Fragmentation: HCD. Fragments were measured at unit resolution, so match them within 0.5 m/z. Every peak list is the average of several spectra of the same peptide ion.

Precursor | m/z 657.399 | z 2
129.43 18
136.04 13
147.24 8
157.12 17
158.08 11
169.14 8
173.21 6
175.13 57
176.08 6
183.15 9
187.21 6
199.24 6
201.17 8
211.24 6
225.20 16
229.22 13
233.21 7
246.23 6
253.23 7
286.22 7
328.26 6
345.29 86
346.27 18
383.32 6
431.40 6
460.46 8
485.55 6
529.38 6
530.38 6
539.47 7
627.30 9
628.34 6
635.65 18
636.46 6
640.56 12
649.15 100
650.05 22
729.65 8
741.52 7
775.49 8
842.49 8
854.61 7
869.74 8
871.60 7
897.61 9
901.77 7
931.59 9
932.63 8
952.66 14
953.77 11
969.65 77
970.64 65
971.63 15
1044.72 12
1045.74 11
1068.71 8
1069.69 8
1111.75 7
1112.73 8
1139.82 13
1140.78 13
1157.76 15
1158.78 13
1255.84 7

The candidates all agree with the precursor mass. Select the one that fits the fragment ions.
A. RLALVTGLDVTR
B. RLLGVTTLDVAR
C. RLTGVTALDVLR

Option: B; peptide: RLLGVTTLDVAR.

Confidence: 99%
Fragment assignments:
175.13 y1
246.23 y2
345.29 y3
460.46 y4
775.49 y7
931.59 y9
1044.72 y10
1157.76 y11
383.32 b3
539.47 b5
640.56 b6
741.52 b7
854.61 b8
969.65 b9
1068.71 b10
1139.82 b11
157.12 y1-H2O
229.22 y2-NH3
328.26 y3-NH3
253.23 b2-NH3
952.66 b9-NH3
1111.75 a11
953.77 b9-NH3 iso1
1158.78 y11 iso1